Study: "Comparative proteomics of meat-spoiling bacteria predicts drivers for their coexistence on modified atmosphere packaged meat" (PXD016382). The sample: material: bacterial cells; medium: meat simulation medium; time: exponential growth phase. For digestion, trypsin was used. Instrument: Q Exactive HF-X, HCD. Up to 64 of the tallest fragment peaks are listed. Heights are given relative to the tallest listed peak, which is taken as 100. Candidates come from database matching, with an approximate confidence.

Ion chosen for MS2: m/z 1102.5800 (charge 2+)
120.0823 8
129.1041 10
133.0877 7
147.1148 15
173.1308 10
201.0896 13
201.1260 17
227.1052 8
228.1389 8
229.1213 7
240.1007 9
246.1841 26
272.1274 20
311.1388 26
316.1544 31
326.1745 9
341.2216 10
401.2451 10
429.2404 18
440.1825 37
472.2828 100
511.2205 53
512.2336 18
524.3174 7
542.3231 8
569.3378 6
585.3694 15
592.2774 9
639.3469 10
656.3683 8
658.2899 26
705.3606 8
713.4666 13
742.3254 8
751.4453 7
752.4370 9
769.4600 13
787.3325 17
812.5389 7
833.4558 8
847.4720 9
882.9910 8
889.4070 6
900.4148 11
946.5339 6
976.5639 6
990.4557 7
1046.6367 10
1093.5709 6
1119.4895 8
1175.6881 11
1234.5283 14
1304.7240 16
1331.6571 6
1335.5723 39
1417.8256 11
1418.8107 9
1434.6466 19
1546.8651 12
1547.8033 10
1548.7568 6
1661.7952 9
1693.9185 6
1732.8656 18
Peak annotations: 120.0823: Imm-F, 129.1041: y1-H2O, 147.1148: y1, 201.0896: internal-AE, 201.1260: internal-EV-CO, 227.1052: internal-PE, 229.1213: internal-EV, 240.1007: b2, 246.1841: y2, 272.1274: internal-AEA, 311.1388: b3, 326.1745: internal-PEV, 440.1825: b4, 472.2828: y4, 511.2205: b5, 585.3694: y5, 658.2899: b6, 713.4666: y6, 787.3325: b7, 812.5389: y7, 847.4720: y14++, 882.9910: y15++, 900.4148: b8, 1046.6367: y9, 1093.5709: precursor-H2O++, 1175.6881: y10, 1304.7240: y11, 1417.8256: y12, 1546.8651: y13, 1693.9185: y14, 1732.8656: b15
First choice: [Gln->pyro-Glu]-QQAEAFELEESFVKIPEVK
Chance of being right: 99%
Modified residues: cyclisation to pyroglutamate on the N-terminus | Bonds covered: 15 of 18 | Measured neutral mass: 2203.145 Da | Order not shown by the fragments: Q1-Q2, S11-F12, P16-E17